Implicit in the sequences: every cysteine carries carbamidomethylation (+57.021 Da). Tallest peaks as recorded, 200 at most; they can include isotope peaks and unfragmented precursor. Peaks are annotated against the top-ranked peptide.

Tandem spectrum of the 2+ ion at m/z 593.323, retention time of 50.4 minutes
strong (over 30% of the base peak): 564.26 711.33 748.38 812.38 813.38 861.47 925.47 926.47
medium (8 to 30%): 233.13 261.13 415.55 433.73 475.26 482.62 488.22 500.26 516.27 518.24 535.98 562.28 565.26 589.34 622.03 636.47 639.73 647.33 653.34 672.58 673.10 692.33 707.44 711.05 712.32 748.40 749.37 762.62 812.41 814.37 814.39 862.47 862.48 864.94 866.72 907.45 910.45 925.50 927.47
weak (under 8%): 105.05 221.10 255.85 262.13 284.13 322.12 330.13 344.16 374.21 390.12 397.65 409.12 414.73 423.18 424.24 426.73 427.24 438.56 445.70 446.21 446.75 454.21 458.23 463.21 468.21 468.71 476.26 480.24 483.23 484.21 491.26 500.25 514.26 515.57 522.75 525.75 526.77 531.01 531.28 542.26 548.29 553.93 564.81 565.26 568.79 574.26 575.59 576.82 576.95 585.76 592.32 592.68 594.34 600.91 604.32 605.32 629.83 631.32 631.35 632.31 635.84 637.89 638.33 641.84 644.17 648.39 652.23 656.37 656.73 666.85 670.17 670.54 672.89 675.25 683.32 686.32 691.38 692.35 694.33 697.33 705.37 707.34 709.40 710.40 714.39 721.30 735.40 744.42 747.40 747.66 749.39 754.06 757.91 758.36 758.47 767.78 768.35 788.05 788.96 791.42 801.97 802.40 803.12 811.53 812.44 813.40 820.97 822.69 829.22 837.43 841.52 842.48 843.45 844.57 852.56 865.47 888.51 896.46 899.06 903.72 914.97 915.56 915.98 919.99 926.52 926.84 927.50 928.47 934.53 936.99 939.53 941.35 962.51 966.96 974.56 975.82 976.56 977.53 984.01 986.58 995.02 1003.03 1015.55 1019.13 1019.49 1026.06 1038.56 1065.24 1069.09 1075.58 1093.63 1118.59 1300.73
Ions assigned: 322.12 is y2, 564.26 is y4, 711.33 is y5, 812.38 is y6, 925.47 is y7, 1038.56 is y8, 261.13 is b2, 374.21 is b3, 475.26 is b4, 735.40 is b6, 694.33 is y5-17, 907.45 is y7-18, 604.32 is b5-18, 233.13 is a2, 707.44 is a6, 476.26 is b4 iso1, 712.32 is y5 iso1
Match: FLLTFLEM[Oxidation]R
Assignment confidence: 98%
PTMs: oxidation on M8 | Cleavages seen: 7 of 8 | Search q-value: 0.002 | Protein: Small ribosomal subunit protein uS4c (rps4, P27418) | Measured neutral mass: 1184.631 Da | Order taken from the database: M8-R9

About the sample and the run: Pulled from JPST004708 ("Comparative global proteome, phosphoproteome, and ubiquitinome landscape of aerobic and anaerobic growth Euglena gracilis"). Source organism: Euglena gracilis. Sample conditions: strain: NIES-48; material: cells; treatment: anaerobic (sealed, dark, no shaking, 2 days); medium: nitrogen-free modified Cramer-Myers medium pH 3.5; extract: K-epsilon-GG ubiquitin remnant peptide enrichment; method: timsTOF HT, 60 min gradient, DDA. Protease for the digest: trypsin. Fragments were measured at unit resolution, so match them within 0.5 m/z.